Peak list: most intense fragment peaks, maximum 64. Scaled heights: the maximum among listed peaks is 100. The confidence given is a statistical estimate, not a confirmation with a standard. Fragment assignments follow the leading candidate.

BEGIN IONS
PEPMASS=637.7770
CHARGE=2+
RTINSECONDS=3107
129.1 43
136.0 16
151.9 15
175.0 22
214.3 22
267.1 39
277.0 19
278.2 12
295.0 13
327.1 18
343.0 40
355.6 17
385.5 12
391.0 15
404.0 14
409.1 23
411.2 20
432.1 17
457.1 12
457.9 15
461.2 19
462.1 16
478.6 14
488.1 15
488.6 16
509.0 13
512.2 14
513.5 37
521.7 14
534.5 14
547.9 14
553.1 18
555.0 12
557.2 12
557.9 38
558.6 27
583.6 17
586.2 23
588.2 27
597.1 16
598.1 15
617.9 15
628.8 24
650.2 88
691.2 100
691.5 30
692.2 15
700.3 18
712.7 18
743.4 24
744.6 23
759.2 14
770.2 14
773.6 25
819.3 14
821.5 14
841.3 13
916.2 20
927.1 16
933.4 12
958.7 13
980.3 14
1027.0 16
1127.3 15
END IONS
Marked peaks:
175.0	y(1) +R
553.1	y(5)
650.2	y(6) +P
980.3	y(9) +ESN
1127.3	y(10) +F
295.0	b(2) +FF
267.1	a(2)
277.0	b(2)-H2O or y(5)++
628.8	prec-H2O++
Possible identities:
- FFESNPGM[Oxidation]SSR [very likely, 95%]
PTMs: oxidation on M8; Molecular formula: C54H79N15O19S; Calculated monoisotopic mass: 1273.5397 Da; Observed mass: 1273.539 Da

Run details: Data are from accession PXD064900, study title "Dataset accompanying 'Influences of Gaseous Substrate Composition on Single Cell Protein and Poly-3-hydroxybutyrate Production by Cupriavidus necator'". The sample was obtained from Cupriavidus necator H16. Cupriavidus necator was grown in bioreactors on different H2:CO2 gas ratios (1:1, 3:1, 8:1) to study single cell protein and PHB production. Cell pellets were sampled on days 0, 1 and 7 for label-free proteomics to compare protein expression across gas ratios and time. Conditions of this sample: strain: H16 (ATCC 17699); material: cell pellet; medium: defined minimal medium DSM 55 modified. The protease here was trypsin. The experiment used Orbitrap Fusion Lumos as its mass spectrometer. Fragment tolerance: 0.5 m/z.